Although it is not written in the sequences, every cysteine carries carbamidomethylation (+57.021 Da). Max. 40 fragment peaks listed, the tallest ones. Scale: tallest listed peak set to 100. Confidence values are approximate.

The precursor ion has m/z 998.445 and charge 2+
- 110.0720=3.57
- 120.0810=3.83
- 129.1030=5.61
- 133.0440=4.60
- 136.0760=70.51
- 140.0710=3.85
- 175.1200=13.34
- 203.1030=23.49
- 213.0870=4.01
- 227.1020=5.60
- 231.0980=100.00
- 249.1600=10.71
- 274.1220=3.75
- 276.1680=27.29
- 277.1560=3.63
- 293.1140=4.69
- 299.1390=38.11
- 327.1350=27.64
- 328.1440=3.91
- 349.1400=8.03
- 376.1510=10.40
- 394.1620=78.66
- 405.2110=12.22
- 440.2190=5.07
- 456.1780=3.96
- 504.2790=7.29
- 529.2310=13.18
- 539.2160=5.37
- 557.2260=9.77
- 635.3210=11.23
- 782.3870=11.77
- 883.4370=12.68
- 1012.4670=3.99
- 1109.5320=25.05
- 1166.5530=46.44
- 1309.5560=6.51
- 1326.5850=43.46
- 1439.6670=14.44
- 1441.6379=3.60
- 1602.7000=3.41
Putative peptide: TEYYICGPETFMVETR - 0.99
PTMs: only the fixed ones; Molecular formula: C88H130N20O29S2; Intensity explained: 95%; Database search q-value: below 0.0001; Species: Neurospora crassa
Ion assignments: y(1) = 175.1200, y(2) = 276.1680, y(3) = 405.2110, y(4) = 504.2790, y(5) = 635.3210, y(6) = 782.3870, y(7) = 883.4370, y(9) = 1109.5320, y(10) = 1166.5530, y(11) = 1326.5850, y(12) = 1439.6670, b(2) = 231.0980, b(3) = 394.1620, b(4) = 557.2260, y(11)-17 = 1309.5560, b(2)-18 = 213.0870, b(3)-18 = 376.1510, b(4)-18 = 539.2160, a(2) = 203.1030, a(4) = 529.2310, int PE = 227.1020, int YI-28 = 249.1600, int IC = 274.1220, int YI = 277.1560, int EY = 293.1140, int YY-28 = 299.1390, int YY = 327.1350, int YYI = 440.2190, int EYY = 456.1780, Imm-F = 120.0810, Imm-C(cam) = 133.0440, Imm-Y = 136.0760

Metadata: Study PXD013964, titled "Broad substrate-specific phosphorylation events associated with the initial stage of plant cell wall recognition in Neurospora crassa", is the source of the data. Organism(s): Neurospora crassa. Conditions of this sample: strain: FGSC 2489; genotype: wild type; medium: Vogel's salts, pre-grown on 2% sucrose; treatment: cellobiose; dose: 0.5%; time: 2 minute. Digest: trypsin. Spectrometer: Q Exactive.